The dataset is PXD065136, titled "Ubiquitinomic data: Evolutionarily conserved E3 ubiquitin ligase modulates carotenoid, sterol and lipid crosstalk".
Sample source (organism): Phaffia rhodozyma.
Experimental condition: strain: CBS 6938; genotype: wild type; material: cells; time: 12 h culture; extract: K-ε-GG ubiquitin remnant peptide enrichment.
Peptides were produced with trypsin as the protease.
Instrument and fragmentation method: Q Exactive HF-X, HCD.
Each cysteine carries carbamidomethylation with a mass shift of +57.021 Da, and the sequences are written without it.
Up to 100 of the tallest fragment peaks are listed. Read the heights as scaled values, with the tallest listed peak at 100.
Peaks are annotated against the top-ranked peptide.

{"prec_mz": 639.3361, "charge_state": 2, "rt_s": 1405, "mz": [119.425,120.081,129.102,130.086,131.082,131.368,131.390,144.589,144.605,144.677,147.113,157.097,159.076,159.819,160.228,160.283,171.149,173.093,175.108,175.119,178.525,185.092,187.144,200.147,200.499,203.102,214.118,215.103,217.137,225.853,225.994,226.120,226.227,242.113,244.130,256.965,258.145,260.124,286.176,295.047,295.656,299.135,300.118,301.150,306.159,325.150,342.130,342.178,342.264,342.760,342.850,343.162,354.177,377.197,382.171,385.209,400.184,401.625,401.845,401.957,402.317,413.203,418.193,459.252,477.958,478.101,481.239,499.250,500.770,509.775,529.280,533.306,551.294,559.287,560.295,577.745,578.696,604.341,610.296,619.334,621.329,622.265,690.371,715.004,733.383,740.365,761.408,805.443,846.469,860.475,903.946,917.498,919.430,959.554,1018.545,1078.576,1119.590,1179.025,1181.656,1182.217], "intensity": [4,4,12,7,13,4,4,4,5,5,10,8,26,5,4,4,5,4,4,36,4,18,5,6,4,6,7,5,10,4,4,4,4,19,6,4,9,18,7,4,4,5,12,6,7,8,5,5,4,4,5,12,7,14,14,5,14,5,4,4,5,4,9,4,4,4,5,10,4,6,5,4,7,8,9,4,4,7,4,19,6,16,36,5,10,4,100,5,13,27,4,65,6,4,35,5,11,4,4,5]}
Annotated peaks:
| m/z | ion |
|---|---|
| 761.408 | y6 |
| 917.498 | y8 |
| 175.119 | y1 |
| 690.371 | y5 |
| 1018.545 | y9 |
| 860.475 | y7 |
| 159.076 | b2 |
| 619.334 | y4 |
| 242.113 | b3-H2O |
| 185.092 | int. TT-H2O |
| 260.124 | b3 |
| 400.184 | b5-H2O |
| 377.197 | y3 |
| 131.082 | a2 |
| 343.162 | b4-H2O |
| 129.102 | int. GV-CO |
| 1119.590 | y10 |
| 499.250 | b6-H2O |
| 560.295 | y10(2+) |
| 418.193 | b5 |
| 258.145 | int. TGV |
| 157.097 | int. GV |
| 306.159 | y2 |
| 551.294 | y10-H2O(2+) |
| 509.775 | y9(2+) |
| 203.102 | int. TT |
| 175.108 | int. TT-CO |
| 459.252 | y8(2+) |
| 173.093 | int. AT |
| 500.770 | y9-H2O(2+) |
First choice: SATTGVAAK(+114.04)AMR (99%)
Mods: a diglycine remnant of ubiquitin on K9 | Chemical formula: C51H92N18O18S | Monoisotopic mass: 1276.6558 Da | Error: +1.5 ppm | Bonds covered: 10 of 11 | Species: Phaffia rhodozyma | Order not fixed by the main ion series: S1-A2